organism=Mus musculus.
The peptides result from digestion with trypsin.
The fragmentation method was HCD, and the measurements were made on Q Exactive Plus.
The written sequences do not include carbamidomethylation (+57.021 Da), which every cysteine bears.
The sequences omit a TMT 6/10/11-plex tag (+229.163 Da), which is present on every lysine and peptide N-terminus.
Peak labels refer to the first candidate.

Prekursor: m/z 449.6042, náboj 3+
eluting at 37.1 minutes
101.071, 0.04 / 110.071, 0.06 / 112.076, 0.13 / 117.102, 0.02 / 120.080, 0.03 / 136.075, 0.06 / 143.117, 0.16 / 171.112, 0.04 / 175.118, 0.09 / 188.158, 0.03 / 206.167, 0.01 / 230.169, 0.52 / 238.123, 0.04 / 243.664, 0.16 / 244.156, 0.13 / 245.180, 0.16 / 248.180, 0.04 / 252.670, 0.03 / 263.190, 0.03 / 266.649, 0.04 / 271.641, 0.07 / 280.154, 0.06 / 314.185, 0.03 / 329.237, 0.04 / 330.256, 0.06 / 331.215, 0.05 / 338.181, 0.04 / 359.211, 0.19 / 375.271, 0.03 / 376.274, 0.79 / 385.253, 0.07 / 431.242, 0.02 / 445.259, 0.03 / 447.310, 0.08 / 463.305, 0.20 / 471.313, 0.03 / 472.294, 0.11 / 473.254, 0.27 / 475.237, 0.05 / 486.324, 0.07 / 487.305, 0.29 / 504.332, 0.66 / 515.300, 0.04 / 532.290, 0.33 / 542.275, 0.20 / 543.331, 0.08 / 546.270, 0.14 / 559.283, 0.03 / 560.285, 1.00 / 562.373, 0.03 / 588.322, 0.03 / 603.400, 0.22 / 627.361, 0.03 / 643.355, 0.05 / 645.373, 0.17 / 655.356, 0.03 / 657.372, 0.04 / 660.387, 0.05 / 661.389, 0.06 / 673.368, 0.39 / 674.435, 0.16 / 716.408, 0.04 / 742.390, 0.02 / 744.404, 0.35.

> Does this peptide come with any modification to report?
The answer is no.

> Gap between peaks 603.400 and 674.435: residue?
The difference is 71.035, which corresponds to alanine (A), residue mass 71.037.

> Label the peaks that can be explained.
y1 +K (376.274) | y2 +Q (504.332) | y2++ (252.670) | y3 +V (603.400) | y4 +A (674.435) | b1 +E (359.211) | b2 +N (473.254) | b3 +S (560.285) | b4 +I (673.368) | b5 +A (744.404) | y2-H2O (486.324) | y2-NH3 (487.305) | y2-NH3++ (244.156) | b3-H2O (542.275) | b4-H2O (655.356) | a1 (331.215) | a2 (445.259) | a3 (532.290) | a4 (645.373) | a5 (716.408) | int AV-CO (143.117) | int AV (171.112) | imm(Q) (101.071) | intact tag (230.169)

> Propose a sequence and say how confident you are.
  ENSIAVQK	99%

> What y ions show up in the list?
y1, y2, y3 and y4.

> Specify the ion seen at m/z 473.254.
m/z 473.254, ion b2, the first 2 residues (EN), charge 1+.

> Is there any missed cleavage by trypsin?
Count: 0.